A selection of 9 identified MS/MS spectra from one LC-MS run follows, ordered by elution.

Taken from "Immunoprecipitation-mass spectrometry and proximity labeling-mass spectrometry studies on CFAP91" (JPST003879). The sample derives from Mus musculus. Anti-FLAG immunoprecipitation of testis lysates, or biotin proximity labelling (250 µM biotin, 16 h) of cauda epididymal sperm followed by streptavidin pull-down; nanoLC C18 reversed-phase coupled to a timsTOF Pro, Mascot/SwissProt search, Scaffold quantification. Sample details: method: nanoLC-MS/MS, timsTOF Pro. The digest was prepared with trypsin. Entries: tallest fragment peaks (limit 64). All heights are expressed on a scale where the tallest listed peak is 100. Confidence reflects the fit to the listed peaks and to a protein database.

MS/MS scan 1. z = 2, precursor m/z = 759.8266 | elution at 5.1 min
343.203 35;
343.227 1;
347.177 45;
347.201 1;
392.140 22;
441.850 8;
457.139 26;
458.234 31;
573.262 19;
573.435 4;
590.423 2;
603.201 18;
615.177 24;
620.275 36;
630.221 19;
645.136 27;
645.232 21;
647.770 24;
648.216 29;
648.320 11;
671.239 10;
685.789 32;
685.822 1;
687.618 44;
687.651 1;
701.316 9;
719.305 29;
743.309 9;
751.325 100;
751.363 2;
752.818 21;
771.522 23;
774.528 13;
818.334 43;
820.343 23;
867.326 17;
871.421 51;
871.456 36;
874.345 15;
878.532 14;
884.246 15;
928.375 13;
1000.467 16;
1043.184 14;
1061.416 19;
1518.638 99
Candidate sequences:
  C[+57.0215]TEQELGGADDPAR [90%]
Modified residues: carbamidomethylation on C1 | Formula: C59H95N19O26S
Explained peaks: 343.203 is y3+; 458.234 is y4+; 573.262 is y5+; 620.275 is y12-H2O++; 630.221 is b5-H2O+; 701.316 is y7+; 743.309 is b6-H2O+; 818.334 is b7+; 871.421 is y9+; 928.375 is b9-H2O+; 1000.467 is y10+; 1061.416 is b10+; 1518.638 is prec+

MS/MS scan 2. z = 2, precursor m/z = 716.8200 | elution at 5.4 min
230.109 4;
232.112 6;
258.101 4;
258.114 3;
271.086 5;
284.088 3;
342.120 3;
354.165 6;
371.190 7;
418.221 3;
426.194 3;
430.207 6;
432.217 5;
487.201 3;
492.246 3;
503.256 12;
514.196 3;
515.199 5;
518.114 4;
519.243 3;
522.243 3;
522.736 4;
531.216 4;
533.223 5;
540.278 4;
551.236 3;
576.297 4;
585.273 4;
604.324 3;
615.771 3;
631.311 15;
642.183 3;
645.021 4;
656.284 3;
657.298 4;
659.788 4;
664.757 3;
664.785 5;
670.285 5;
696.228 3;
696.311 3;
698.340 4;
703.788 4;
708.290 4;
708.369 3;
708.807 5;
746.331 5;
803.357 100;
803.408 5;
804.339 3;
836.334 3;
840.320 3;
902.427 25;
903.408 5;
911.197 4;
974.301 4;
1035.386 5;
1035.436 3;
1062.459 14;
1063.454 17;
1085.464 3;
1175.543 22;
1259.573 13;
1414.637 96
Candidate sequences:
  QELC[+57.0215]VGDQAQER [99%]
Modified residues: carbamidomethylation on C4 | Formula: C56H93N19O23S
Explained peaks: 230.109 is a2+; 354.165 is b3-NH3+; 371.190 is b3+; 430.207 is int(LC[+57.0215]VG); 432.217 is y3+; 503.256 is y4+; 514.196 is b4-NH3+; 531.216 is b4+; 631.311 is y5+; 670.285 is b6-NH3+; 746.331 is y6+; 803.357 is y7+; 902.427 is y8+; 1062.459 is y9+; 1063.454 is y9+ isotope; 1175.543 is y10+

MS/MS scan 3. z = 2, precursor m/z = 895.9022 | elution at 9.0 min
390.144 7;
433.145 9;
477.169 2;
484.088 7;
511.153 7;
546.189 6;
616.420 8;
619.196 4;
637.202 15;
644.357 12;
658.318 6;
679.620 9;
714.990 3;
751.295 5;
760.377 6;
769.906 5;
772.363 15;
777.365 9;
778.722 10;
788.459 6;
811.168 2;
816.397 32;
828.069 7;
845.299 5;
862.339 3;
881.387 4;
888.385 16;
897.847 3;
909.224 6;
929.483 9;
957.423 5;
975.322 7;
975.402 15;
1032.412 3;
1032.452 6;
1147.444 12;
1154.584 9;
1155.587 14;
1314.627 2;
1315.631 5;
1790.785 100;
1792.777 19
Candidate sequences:
  SC[+57.0215]TQC[+57.0215]PQIGDPC[+57.0215]IVR [99%]
Modified residues: carbamidomethylation on C2, carbamidomethylation on C5 and carbamidomethylation on C12 | Formula: C71H119N23O25S3
Explained peaks: 390.144 is int(C[+57.0215]TQ); 477.169 is b4+; 619.196 is b5-H2O+; 637.202 is b5+; 644.357 is y5+; 772.363 is y13++; 816.397 is y7+; 845.299 is b7-NH3+; 929.483 is y8+; 975.402 is b8+; 1032.412 is b9+; 1147.444 is b10+; 1154.584 is y10+; 1314.627 is y11+; 1790.785 is prec+

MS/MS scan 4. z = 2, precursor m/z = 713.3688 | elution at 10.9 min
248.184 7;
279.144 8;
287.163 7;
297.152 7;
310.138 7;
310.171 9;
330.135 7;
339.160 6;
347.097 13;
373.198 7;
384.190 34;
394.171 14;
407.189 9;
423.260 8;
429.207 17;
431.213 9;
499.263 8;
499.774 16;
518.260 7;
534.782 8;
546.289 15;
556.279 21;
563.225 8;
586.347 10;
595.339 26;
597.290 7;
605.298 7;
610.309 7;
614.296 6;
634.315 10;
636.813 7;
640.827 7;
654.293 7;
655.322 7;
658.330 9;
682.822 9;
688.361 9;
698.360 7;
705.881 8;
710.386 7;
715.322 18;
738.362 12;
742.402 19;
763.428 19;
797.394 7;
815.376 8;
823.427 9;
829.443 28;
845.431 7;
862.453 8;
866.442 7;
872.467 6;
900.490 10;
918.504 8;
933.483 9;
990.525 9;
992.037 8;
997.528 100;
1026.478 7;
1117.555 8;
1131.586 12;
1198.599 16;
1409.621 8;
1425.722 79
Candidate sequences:
  VAGSNPASFTALYK [99%]
Modified residues: none | Formula: C65H100N16O20
Explained peaks: 297.152 is b4-H2O+; 310.171 is y2+; 330.135 is int(AGSN); 407.189 is int(ASFT); 423.260 is y3+; 429.207 is b5+; 499.263 is y9++; 556.279 is y10++; 595.339 is y5+; 597.290 is b7+; 655.322 is y13-NH3++; 742.402 is y6+; 829.443 is y7+; 900.490 is y8+; 997.528 is y9+; 1198.599 is y11+; 1425.722 is prec+

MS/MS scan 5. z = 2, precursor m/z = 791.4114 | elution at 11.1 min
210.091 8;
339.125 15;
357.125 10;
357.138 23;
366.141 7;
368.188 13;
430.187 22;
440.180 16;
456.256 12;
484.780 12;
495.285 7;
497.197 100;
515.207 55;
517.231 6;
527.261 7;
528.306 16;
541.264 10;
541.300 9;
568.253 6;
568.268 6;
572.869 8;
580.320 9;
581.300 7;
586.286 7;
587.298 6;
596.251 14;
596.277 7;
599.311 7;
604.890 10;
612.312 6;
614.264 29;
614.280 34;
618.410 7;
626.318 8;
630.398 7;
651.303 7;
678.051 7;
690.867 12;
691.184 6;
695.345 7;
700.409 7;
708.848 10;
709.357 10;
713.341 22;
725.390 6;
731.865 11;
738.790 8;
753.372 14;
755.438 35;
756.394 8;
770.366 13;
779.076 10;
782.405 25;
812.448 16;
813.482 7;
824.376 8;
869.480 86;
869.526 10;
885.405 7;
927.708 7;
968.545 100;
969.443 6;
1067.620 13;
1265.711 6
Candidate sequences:
  [+42.0106]-AADGTGVVGGGAVGGGLPK [90%]
Modified residues: acetylation on the N-terminus | Formula: C67H112N20O24
Explained peaks: 339.125 is b4-H2O+; 357.138 is b4+; 440.180 is b5-H2O+; 484.780 is y12++; 497.197 is b6-H2O+; 515.207 is b6+; 528.306 is y6+; 614.280 is b7+; 690.867 is y17-NH3++; 695.345 is b8-H2O+; 713.341 is b8+; 755.438 is y9+; 770.366 is b9+; 782.405 is prec-H2O++; 812.448 is y10+; 869.480 is y11+; 968.545 is y12+; 1067.620 is y13+

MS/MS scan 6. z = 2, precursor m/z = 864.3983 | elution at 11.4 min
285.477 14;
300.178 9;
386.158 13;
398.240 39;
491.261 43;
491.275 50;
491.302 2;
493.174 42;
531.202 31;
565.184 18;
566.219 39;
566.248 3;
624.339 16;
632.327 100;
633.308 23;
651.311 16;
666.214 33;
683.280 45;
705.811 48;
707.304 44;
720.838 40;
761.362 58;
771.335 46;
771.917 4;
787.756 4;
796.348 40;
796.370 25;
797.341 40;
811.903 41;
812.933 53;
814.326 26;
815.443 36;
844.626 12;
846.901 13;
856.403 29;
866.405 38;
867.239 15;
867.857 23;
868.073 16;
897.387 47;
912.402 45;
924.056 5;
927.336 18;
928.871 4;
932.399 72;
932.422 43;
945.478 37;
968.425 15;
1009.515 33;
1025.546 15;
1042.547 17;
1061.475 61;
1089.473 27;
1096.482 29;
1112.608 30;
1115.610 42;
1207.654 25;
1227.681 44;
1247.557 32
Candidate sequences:
  VAFYWEGNEPGETTK [90%]
Modified residues: none | Formula: C79H110N18O26
Explained peaks: 632.327 is y6+; 705.811 is y12++; 761.362 is y7+; 796.370 is b6+; 932.422 is y9+; 1061.475 is y10+; 1096.482 is b9+; 1247.557 is y11+

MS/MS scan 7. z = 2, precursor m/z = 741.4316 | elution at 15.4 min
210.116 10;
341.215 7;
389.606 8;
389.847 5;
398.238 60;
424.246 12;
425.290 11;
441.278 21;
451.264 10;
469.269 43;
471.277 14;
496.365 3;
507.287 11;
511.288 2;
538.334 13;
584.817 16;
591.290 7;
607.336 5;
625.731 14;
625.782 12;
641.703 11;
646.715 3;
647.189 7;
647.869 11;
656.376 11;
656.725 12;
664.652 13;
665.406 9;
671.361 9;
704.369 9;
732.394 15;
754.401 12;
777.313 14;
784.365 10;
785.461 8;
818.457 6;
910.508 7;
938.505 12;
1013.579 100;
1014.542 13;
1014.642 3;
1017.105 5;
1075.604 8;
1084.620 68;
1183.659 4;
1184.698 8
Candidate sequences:
  GLQVAPVLLSDELK [90%]
Modified residues: none | Formula: C67H116N16O21
Explained peaks: 341.215 is int(LQV); 398.238 is b4+; 441.278 is a5+; 451.264 is b5-H2O+; 469.269 is b5+; 507.287 is y9++; 591.290 is y5+; 647.869 is y12-NH3++; 656.376 is y12++; 665.406 is b7+; 704.369 is y6+; 1013.579 is y9+; 1075.604 is b11-H2O+; 1084.620 is y10+

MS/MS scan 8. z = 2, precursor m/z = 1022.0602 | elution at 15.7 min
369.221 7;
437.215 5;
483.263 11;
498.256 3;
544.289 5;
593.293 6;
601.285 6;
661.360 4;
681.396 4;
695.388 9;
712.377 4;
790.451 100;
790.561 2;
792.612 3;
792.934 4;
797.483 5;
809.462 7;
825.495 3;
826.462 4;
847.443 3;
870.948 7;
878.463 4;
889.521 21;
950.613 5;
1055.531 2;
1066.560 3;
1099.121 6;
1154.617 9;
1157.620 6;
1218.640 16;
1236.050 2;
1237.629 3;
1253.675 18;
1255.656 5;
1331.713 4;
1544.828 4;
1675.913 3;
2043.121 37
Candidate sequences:
  VVNQGTLLDDVVPPINPPR [90%]
Modified residues: none | Formula: C91H151N25O28
Explained peaks: 369.221 is y3+; 483.263 is y4+; 498.256 is b5+; 790.451 is y7+; 792.934 is y15-H2O++; 889.521 is y8+; 1055.531 is b10+; 1154.617 is b11+; 1218.640 is y11+; 1253.675 is b12+; 1331.713 is y12+; 2043.121 is prec+

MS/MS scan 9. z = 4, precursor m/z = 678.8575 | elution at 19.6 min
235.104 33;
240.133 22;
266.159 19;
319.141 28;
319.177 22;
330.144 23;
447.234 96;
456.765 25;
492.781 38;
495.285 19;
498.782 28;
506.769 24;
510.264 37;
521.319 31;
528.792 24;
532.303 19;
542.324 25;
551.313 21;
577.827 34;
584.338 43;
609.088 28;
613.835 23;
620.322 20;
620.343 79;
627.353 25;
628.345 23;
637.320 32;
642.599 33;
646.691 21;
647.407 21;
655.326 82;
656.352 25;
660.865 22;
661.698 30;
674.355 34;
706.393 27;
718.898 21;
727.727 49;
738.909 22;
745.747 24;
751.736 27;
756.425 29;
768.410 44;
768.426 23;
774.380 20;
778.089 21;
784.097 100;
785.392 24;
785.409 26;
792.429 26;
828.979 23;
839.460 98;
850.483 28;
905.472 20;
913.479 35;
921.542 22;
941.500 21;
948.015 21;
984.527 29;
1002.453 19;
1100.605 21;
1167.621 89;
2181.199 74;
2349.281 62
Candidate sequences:
  DFTPAAQAAFQKVVAGVATALAHKYH [90%]
Modified residues: none | Formula: C125H190N34O34
Explained peaks: 235.104 is a2+; 240.133 is int(PAA); 319.141 is y2+; 447.234 is y3+; 510.264 is int(PAAQAA); 655.326 is y5+; 660.865 is y13-NH3++; 674.355 is prec-H2O++++; 718.898 is y14++; 727.727 is y21+++; 768.410 is y6+; 839.460 is y7+; 1002.453 is b10-H2O+; 1167.621 is y11+; 2181.199 is y21+; 2349.281 is y23+